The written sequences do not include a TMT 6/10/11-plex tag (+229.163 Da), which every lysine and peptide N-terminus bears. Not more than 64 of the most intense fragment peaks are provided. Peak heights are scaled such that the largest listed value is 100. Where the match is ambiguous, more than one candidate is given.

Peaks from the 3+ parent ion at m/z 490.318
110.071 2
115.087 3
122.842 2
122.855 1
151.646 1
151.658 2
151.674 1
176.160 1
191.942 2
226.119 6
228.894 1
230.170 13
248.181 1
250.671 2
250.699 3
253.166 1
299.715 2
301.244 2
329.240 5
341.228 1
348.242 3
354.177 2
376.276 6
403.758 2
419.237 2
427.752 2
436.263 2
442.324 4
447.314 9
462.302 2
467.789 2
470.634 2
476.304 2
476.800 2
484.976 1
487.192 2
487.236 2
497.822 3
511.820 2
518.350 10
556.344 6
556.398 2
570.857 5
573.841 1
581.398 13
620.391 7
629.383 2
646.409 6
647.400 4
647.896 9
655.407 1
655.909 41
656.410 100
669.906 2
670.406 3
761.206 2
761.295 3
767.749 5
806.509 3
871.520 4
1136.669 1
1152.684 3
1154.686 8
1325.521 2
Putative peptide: VIRPQQAAK
Match confidence: 99%
Alternatives: nothing close
Modifications: only the fixed ones
Elemental formula: C60[13C]8H119N17[15N]2O16
Calculated mass: 1467.9291 Da
Intensity explained: 29%
Backbone bonds with an ion: 8 of 8
Source protein: MarR family transcriptional regulator (BWR10_03455, A0A0E3D1S0)
Residues: 141-149
Annotation: 230.170 cleaved tag, 299.715 b3++, 301.244 a1+, 329.240 b1+, 348.242 b4++, 354.177 int. PQQ, 376.276 y1+, 403.758 b5-NH3++, 427.752 y6-NH3++, 436.263 y6++, 442.324 b2+, 447.314 y2+, 467.789 b6-NH3++, 476.304 b6++, 511.820 b7++, 518.350 y3+, 570.857 y8++, 581.398 b3-NH3+, 629.383 y4-NH3+, 646.409 y4+, 806.509 b5-NH3+, 871.520 y6+

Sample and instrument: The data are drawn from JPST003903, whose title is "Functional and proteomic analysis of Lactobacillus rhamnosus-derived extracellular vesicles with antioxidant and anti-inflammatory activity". Taxonomy: Lacticaseibacillus rhamnosus. Conditions of this sample: strain: BS-Pro-8 (KCTC 15876BP); material: bacterial vesicles (extracellular vesicles and cell-derived vesicles, pooled); method: TMT 6-plex, nano-LC C18, Orbitrap Exploris 480; tmt channels: extracellular vesicles and cell-derived vesicles. The protease used was trypsin. Fragmented using HCD.